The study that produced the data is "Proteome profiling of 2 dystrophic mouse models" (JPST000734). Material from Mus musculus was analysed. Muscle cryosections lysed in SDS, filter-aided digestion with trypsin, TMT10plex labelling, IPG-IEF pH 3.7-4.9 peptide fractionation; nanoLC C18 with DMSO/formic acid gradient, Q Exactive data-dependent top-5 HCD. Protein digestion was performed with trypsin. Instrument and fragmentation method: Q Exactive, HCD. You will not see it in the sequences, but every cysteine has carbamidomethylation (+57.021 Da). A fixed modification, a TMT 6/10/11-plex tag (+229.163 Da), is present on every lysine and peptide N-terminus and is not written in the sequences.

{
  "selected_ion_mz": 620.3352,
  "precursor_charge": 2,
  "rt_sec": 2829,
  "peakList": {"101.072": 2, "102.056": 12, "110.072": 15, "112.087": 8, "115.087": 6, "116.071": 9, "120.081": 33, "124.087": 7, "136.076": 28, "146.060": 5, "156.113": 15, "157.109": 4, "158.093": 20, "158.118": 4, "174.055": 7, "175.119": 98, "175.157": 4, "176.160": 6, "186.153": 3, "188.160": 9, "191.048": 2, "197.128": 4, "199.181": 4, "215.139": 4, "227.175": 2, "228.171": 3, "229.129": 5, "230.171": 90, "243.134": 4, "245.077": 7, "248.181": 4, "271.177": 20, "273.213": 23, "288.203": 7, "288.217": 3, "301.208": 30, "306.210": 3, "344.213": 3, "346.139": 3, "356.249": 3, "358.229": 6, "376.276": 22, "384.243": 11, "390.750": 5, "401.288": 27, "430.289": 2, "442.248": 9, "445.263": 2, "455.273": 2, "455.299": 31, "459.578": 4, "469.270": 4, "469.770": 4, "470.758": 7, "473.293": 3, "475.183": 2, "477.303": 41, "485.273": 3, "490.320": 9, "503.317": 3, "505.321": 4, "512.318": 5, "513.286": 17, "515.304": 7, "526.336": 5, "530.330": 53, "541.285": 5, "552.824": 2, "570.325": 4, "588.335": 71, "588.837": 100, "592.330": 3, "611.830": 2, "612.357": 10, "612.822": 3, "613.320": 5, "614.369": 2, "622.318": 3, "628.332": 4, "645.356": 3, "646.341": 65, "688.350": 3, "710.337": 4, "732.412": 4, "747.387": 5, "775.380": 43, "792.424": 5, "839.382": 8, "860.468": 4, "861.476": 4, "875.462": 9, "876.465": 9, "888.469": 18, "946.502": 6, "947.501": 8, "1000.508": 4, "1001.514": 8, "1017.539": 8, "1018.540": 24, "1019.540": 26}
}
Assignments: y1 +R 175.119 | y2 +L 288.203 | y3 +I 401.288 | y4 +E 530.330 | y5 +D 645.356 | y6 +F 792.424 | b1 +A 301.208 | b4 +M(+15.99)FD 710.337 | b5 +E 839.382 | y1-H2O 157.109 | y1-NH3 158.093 | y2-NH3 271.177 | y4-H2O 512.318 | y5-NH3 628.332 | y7-CH4SO 875.462 | b2-CH4SO 384.243 | b4-CH4SO 646.341 | b5-CH4SO 775.380 | b6-CH4SO 888.469 | a1 273.213 | precursor-CH4SO++ 588.335 | imm. E 102.056 | imm. R-NH3 112.087 | imm. F 120.081 | intact tag 230.171 | precursor-CH4SO++ iso1 588.837 | y7-CH4SO iso1 876.465
Top candidate: AM(+15.99)FDEILR
Estimated confidence: 0.99
Elemental formula: C52[13C]4H91N12[15N]O16S | Monoisotopic mass: 1238.6532 Da | Intensity explained: 60% | Backbone bonds with an ion: 7 of 7 | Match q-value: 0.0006 | Neutral mass: 1238.656 Da